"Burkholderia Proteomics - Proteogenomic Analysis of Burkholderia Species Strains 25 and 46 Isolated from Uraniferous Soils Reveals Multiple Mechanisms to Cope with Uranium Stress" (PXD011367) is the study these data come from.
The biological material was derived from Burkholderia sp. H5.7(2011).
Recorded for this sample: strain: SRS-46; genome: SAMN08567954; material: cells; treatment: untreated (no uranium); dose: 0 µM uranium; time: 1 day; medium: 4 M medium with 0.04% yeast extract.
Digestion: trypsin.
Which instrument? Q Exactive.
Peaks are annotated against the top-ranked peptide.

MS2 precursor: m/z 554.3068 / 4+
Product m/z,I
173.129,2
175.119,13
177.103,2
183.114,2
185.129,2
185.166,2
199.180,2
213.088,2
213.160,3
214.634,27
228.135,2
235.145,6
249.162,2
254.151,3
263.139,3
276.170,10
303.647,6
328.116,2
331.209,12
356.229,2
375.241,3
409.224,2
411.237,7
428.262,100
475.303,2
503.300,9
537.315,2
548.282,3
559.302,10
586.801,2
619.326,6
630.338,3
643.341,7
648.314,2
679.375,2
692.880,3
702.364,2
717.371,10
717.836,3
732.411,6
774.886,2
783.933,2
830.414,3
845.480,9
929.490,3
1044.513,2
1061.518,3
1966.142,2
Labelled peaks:
m/z 175.119: y1 +R
m/z 331.209: y3 +GV
m/z 428.262: y4 +P
m/z 214.634: y4^2+
m/z 559.302: y5 +M
m/z 630.338: y6 +A
m/z 717.371: y7 +S
m/z 276.170: b2 +FK
m/z 375.241: b3 +V
m/z 503.300: b5 +GA
m/z 830.414: b8 +PDD
m/z 1044.513: b10 +VD
m/z 586.801: b11^2+ +K
m/z 643.341: b12^2+ +L
m/z 692.880: b13^2+ +V
m/z 411.237: y4-NH3
m/z 783.933: b15-H2O^2+
m/z 475.303: a5
m/z 185.166: int LV-CO
m/z 213.088: int PD
m/z 213.160: int LV
m/z 228.135: int VGA
m/z 254.151: int PGV
m/z 328.116: int PDD
m/z 356.229: int KVGA
Shortlist:
* FKVGAPDDVDKLVLSAMPGVR (prob. 0.99)
Mods: none; Theoretical neutral mass: 2213.1878 Da; Error: +4.6 ppm; Precursor neutral mass: 2213.198 Da